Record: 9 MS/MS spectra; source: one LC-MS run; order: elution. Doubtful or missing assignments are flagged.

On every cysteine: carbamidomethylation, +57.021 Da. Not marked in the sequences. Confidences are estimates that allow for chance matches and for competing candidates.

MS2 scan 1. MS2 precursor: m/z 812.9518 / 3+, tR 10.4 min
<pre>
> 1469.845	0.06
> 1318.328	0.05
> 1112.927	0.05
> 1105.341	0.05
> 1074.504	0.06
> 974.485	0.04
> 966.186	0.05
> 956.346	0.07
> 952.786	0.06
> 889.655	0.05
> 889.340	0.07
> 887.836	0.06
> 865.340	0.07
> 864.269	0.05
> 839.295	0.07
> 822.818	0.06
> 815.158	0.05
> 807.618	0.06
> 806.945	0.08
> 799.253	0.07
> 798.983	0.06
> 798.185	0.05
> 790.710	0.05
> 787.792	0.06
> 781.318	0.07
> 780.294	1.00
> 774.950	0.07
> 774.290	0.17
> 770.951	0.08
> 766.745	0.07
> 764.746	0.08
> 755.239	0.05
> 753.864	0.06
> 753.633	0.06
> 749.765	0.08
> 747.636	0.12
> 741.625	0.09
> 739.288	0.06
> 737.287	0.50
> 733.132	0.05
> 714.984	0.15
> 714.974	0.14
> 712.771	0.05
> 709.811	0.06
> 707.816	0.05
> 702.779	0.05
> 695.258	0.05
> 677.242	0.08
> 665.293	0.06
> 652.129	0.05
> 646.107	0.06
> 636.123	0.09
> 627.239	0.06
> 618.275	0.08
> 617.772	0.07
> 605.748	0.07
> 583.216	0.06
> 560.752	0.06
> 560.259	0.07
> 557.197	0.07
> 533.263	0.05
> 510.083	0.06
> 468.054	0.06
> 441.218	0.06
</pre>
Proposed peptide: RQSS[Phospho]SS[Phospho]AGDS[Phospho]DGEREDSAAER, probability 0.15; else RQS[Phospho]SSS[Phospho]AGDS[Phospho]DGEREDSAAER, probability 0.10; else RQSS[Phospho]S[Phospho]SAGDS[Phospho]DGEREDSAAER, probability 0.10; else RQSSS[Phospho]S[Phospho]AGDS[Phospho]DGEREDSAAER, probability 0.05
Matched peaks, taking the likeliest candidate:
441.218	b4-H3PO4
533.263	y5
560.259	y10(2+)
617.772	y11(2+)
618.275	y11(2+)+i
695.258	b6-H3PO4
749.765	y13-H2O(2+)
780.294	precursor-H3PO4(3+)
806.945	precursor-H2O(3+)
822.818	y15(2+)
864.269	b7
952.786	b16(2+)
1105.341	b10-H3PO4
1318.328	b11

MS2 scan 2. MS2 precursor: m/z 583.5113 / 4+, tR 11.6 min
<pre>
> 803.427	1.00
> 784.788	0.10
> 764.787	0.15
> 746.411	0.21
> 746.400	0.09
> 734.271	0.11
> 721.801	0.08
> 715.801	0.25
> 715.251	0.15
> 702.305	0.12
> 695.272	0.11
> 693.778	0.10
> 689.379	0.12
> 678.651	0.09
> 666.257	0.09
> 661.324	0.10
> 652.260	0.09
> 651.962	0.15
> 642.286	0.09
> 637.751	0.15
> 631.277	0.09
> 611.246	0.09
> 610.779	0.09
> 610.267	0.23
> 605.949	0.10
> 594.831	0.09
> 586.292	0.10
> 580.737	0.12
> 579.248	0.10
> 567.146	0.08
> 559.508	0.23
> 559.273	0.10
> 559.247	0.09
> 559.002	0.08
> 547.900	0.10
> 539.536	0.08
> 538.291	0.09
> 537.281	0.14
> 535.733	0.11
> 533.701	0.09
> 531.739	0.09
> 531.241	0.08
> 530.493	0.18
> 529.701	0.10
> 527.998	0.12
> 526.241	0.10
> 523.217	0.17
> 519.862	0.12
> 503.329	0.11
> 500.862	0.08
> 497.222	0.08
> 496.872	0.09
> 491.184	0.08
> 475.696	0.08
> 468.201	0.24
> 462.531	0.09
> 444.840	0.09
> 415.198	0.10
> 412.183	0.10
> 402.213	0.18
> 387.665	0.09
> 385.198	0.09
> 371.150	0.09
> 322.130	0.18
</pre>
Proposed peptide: GGSPHHS[Phospho]DCKN[Deamidated]GGGVGGGELDKK, probability 0.60; else GGS[Phospho]PHHSDCKNGGGVGGGELDKK with an M+1 precursor, probability 0.20; else GGSPHHS[Phospho]DCKNGGGVGGGELDKK with an M+1 precursor, probability 0.05
Protein match: Zinc finger protein 703 (ZNF703, Q9H7S9) | Protein positions: 223-245 | Species: Homo sapiens
Matched peaks, taking the likeliest candidate:
402.213	y8(2+)
503.329	y4
523.217	b10-H3PO4(2+)
531.241	y16(3+)
537.281	y12(2+)
559.002	precursor-H3PO4(4+)
579.248	precursor-NH3(4+)
580.737	b11-H3PO4(2+)
586.292	y13-NH3(2+)
637.751	b13-H3PO4(2+)
642.286	b7-H3PO4
666.257	b14-H3PO4(2+)
689.379	y6
715.251	b14(2+)
715.801	b15-H3PO4(2+)
746.400	y7
764.787	b15(2+)
784.788	b16-NH3(2+)
803.427	y8

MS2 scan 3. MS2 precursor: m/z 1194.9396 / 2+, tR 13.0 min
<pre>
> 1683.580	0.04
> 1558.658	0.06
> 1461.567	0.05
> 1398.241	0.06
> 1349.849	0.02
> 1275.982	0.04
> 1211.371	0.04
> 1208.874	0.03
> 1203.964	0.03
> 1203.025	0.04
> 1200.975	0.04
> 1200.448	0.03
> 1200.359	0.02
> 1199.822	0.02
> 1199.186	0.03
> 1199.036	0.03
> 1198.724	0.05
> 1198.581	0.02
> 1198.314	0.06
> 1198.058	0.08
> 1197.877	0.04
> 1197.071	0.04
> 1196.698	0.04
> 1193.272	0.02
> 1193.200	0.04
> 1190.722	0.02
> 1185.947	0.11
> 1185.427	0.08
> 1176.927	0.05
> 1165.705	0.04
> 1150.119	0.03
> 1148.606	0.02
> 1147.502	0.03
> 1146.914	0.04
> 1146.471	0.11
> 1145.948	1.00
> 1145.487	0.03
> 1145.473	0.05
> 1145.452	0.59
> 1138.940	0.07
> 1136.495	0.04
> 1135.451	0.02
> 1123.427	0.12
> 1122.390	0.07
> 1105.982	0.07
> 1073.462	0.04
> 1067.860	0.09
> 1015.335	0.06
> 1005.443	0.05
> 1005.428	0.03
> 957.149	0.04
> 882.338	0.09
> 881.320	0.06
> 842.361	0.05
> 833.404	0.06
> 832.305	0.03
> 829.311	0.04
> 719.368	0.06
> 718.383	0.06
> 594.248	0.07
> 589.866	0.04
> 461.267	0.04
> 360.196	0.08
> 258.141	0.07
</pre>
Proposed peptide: TGVTS[Phospho]TSDS[Phospho]EEEGDDQEGEKK with an M+1 precursor, probability 0.25; else TGVTS[Phospho]TS[Phospho]DSEEEGDDQEGEKK with an M+1 precursor, probability 0.10; else TGVTST[Phospho]SDS[Phospho]EEEGDDQEGEKK with an M+1 precursor, probability 0.10
Matched peaks, taking the likeliest candidate:
258.141	b3
461.267	y4
718.383	y6
829.311	b8
833.404	y7
881.320	y15(2+)
1005.443	y9
1015.335	y17(2+)
1145.452	precursor-H3PO4(2+)
1145.948	precursor-H3PO4(2+)+i
1185.427	precursor-H2O(2+)

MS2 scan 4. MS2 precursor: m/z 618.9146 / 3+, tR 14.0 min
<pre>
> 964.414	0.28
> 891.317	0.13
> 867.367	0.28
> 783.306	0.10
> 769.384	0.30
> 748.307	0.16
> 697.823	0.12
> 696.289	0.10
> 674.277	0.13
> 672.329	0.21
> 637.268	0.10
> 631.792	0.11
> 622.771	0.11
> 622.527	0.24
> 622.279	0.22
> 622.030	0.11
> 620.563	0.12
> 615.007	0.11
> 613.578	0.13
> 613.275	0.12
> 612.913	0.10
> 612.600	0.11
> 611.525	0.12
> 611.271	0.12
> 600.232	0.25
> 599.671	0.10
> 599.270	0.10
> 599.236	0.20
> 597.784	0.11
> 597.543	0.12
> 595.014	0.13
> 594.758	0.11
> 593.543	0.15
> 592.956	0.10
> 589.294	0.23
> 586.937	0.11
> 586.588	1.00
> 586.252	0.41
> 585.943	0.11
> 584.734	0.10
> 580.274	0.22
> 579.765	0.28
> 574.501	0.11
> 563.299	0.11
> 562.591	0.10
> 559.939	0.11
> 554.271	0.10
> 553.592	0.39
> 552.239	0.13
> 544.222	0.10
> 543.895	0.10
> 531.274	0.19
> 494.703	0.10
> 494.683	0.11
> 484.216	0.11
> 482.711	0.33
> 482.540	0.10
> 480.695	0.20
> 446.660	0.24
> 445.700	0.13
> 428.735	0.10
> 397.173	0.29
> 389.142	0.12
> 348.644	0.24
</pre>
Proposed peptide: KHS[Phospho]PS[Phospho]PPPPT[Phospho]PTESR, probability 0.90
Mods: phosphorylation on S3, phosphorylation on S5 and phosphorylation on T10 | Formula: C70H114N21O32P3 | Protein match: SWI/SNF complex subunit SMARCC1 (SMARCC1, Q92922) | Protein positions: 326-340 | Species: Homo sapiens | Order not fixed by the main ion series: K1-S5, P9-T10, P11-R15
Matched peaks:
348.644	b6-H3PO4(2+)
397.173	b7-H3PO4(2+)
445.700	b8-H3PO4(2+)
482.711	y8(2+)
579.765	y10(2+)
584.734	b10-H3PO4(2+)
586.252	precursor-H3PO4(3+)
589.294	y5
599.236	b5-H3PO4
612.913	precursor-H2O(3+)
672.329	y6-H3PO4
696.289	b6-H3PO4
748.307	b13-H3PO4(2+)
769.384	y7-H3PO4
867.367	y7
891.317	b7
964.414	y8

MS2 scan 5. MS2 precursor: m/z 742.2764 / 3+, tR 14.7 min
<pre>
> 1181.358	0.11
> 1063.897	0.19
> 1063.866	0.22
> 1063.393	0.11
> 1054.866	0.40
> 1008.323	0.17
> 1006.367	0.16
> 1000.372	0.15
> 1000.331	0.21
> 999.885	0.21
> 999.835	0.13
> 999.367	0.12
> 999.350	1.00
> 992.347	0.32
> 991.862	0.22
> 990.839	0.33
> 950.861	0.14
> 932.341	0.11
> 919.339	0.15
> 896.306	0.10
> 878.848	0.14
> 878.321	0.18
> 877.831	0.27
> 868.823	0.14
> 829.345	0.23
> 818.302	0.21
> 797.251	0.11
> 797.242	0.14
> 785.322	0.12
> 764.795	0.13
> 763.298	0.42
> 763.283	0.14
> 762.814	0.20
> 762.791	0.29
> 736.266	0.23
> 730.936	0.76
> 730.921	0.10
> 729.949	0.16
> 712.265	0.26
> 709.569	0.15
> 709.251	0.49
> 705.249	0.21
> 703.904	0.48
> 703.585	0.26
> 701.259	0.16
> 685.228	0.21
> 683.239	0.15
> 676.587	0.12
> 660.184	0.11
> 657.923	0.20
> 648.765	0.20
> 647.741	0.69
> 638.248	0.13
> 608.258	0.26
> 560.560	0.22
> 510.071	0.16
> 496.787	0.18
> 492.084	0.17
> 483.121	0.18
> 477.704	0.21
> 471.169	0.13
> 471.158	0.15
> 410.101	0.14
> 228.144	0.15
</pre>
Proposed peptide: VQY[Phospho]TETEPY[Phospho]HNY[Phospho]RER, probability 0.99
Mods: phosphorylation on Y3, phosphorylation on Y9 and phosphorylation on Y12 | Formula: C87H128N25O38P3 | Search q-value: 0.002 | Protein match: Zinc finger CCCH domain-containing protein 18 (ZC3H18, Q86VM9) | Protein positions: 390-404 | Species: Homo sapiens | Order not fixed by the main ion series: T4-E5, P8-Y9, H10-R15
Matched peaks:
471.169	b3
477.704	y6(2+)
647.741	y8(2+)
683.239	b5-H2O
701.259	b5
712.265	y9(2+)
736.266	precursor-H2O(3+)
762.791	y10(2+)
763.298	y10(2+)+i
818.302	y11-H2O(2+)
868.823	y12-H2O(2+)
877.831	y12(2+)
990.839	y13-NH3(2+)
999.350	y13(2+)
1054.866	y14-NH3(2+)
1063.393	y14(2+)
1063.897	y14(2+)+i

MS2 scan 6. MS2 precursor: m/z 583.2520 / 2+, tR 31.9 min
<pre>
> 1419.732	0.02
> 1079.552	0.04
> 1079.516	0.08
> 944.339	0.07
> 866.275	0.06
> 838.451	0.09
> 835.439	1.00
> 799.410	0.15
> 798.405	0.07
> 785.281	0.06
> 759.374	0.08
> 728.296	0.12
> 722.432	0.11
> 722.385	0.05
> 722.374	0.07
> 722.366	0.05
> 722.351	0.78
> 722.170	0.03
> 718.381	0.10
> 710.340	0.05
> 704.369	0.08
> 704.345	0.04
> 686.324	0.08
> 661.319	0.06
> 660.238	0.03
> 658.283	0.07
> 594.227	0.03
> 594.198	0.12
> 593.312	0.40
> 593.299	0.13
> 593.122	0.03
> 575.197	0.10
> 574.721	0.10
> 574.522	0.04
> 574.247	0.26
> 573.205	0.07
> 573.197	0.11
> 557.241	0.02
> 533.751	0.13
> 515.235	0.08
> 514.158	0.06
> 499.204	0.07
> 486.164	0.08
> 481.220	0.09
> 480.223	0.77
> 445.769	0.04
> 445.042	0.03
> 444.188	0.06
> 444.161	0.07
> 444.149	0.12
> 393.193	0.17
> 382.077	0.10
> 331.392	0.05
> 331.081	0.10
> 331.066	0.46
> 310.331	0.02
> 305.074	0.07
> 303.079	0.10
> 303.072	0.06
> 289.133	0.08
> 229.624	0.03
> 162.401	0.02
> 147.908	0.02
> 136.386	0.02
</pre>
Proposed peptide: SY[Phospho]LEISSMR, probability 0.99
Mods: phosphorylation on Y2 | Formula: C46H77N12O19PS | Protein match: General transcription factor II-I (GTF2I, P78347) | Protein positions: 919-927 | Species: Homo sapiens | Specificity: one end was not made by the enzyme | Order not fixed by the main ion series: S1-Y2, S7-R9
Matched peaks:
289.133	y2-NH3
303.072	a2
331.066	b2
393.193	y3
444.149	b3
480.223	y4
486.164	internal Y[Phospho]LE
573.197	b4
574.247	precursor-H2O(2+)
593.312	y5
704.345	y6-H2O
722.351	y6
835.439	y7

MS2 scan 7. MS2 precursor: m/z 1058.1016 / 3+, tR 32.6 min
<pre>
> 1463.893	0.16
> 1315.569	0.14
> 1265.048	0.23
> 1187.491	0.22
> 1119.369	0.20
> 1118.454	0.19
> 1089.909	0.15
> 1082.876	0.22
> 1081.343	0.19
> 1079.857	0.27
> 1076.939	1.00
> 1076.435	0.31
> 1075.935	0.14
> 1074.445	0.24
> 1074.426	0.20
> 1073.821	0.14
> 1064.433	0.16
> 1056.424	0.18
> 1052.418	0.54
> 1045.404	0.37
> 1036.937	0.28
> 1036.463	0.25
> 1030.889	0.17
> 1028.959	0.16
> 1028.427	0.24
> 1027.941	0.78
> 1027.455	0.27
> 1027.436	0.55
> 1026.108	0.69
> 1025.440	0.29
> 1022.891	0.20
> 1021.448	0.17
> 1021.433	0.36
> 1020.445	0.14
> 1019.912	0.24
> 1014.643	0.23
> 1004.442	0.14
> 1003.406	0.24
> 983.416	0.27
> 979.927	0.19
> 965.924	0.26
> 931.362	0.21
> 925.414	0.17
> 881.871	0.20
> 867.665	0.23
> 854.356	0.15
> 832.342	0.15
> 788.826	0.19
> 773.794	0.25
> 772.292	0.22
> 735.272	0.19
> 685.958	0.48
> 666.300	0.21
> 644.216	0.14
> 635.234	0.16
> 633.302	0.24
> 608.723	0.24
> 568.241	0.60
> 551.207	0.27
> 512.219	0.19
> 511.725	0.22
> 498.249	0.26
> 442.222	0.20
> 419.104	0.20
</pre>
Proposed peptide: HGGS[Phospho]PQPLATT[Phospho]PLS[Phospho]QEPVNPPSEAS[Phospho]PTR, probability 0.30; else HGGS[Phospho]PQPLAT[Phospho]TPLS[Phospho]QEPVNPPSEAS[Phospho]PTR, probability 0.10
Matched peaks, taking the likeliest candidate:
419.104	b4
568.241	y10(2+)
644.216	b6
666.300	y12(2+)
854.356	b8
983.416	y17(2+)
1003.406	y9-H2O
1021.433	y9
1025.440	precursor-H3PO4(3+)
1027.436	b19-H3PO4(2+)
1027.941	b19-H3PO4(2+)+i
1052.418	precursor-NH3(3+)
1076.435	b19(2+)
1118.454	y10-NH3
1265.048	y22(2+)

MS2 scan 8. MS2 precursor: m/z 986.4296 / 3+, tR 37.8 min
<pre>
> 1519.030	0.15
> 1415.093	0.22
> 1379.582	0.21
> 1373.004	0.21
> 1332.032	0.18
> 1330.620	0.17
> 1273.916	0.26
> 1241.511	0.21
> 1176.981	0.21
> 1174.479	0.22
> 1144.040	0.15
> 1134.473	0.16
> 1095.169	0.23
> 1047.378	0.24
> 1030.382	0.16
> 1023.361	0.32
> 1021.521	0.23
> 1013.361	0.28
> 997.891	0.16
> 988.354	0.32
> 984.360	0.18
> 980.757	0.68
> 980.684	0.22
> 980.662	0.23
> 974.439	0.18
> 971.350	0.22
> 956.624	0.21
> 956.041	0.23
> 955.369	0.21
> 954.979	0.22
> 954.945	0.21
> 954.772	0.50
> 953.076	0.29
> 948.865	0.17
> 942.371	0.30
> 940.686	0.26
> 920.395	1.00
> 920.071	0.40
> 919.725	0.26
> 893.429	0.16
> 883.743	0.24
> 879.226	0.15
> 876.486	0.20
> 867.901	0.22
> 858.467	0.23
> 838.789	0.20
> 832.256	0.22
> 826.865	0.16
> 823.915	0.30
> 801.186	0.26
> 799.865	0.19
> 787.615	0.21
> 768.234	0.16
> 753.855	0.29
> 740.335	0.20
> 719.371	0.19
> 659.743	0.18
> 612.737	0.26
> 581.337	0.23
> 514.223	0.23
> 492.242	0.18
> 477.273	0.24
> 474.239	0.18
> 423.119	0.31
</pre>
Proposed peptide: no reliable match

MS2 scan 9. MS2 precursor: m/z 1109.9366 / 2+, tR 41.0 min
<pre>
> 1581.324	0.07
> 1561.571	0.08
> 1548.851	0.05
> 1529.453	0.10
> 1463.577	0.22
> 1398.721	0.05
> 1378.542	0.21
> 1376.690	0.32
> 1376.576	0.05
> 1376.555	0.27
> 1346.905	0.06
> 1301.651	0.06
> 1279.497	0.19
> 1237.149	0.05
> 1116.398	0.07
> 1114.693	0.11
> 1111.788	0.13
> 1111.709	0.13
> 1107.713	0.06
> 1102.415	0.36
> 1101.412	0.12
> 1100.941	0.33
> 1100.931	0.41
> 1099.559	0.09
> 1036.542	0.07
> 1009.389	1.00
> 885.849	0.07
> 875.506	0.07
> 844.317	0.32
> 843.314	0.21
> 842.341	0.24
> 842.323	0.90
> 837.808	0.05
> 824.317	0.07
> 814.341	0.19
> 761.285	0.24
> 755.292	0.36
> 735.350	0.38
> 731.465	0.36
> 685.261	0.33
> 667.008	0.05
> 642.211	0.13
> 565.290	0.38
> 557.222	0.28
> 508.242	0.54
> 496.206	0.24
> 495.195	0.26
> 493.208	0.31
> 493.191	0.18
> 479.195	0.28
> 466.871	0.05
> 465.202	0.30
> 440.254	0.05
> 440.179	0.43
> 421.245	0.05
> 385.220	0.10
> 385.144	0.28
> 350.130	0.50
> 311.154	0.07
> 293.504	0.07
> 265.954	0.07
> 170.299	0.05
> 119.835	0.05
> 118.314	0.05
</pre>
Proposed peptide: AEYEFDSPY[Phospho]WDDISDSAK with an M+1 precursor, probability 0.45
Matched peaks:
465.202	a4
493.191	b4
735.350	y7
755.292	b6
824.317	b7-H2O
842.323	b7
1009.389	y16(2+)
1100.931	precursor-NH3(2+)
1279.497	y10
1376.555	y11
1463.577	y12
1561.571	y13-NH3

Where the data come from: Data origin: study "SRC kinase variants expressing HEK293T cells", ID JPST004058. Origin (species): Homo sapiens. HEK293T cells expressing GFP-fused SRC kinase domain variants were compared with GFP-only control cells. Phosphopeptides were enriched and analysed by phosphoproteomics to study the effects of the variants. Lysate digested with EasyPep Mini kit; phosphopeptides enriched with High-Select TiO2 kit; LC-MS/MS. Experimental condition: strain: HEK293T; material: cell lysate; extract: TiO2 phosphopeptide enrichment. The digesting enzyme was trypsin.